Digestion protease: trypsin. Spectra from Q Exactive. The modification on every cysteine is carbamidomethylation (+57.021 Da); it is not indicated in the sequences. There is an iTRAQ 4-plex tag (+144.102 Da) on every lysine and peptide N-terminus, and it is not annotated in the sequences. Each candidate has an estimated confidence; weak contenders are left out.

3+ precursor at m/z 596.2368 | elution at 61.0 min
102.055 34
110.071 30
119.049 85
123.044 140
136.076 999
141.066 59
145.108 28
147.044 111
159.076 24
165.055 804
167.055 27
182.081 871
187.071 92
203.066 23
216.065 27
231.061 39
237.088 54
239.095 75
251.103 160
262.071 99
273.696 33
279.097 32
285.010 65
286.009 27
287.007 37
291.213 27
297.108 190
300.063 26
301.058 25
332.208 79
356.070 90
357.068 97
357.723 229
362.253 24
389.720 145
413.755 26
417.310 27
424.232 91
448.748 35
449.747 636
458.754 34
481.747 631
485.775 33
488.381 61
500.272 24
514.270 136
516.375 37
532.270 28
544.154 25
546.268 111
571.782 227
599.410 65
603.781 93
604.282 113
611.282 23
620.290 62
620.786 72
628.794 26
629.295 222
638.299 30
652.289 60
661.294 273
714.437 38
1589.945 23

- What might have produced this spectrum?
  KVM[+15.9949]DS[+79.9663]DEDDADY
Confidence in the match: 0.99

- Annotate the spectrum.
  immonium Y (136.076); y1 (182.081); b6-98^2 (481.747); b9-98^2 (661.294); y2 (297.108); b4^2 (389.720); b8-98^2 iso1 (604.282); b7-98^2 (546.268); b8-98^2 (603.781); int DA (187.071); b5-98^2 (424.232); b3^2 (332.208); b3-64 (599.410); a2 (488.381); int DD (231.061); b4-64 (714.437); b2 (516.375); immonium E (102.055); y2-18 (279.097); cleaved tag (145.108); b1 (417.310); int DA-28 (159.076); int DD-28 (203.066)

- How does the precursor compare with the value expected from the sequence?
  Theoretical m/z 596.2371; mass error -0.6 ppm.

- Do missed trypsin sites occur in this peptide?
  missed=1; after K1.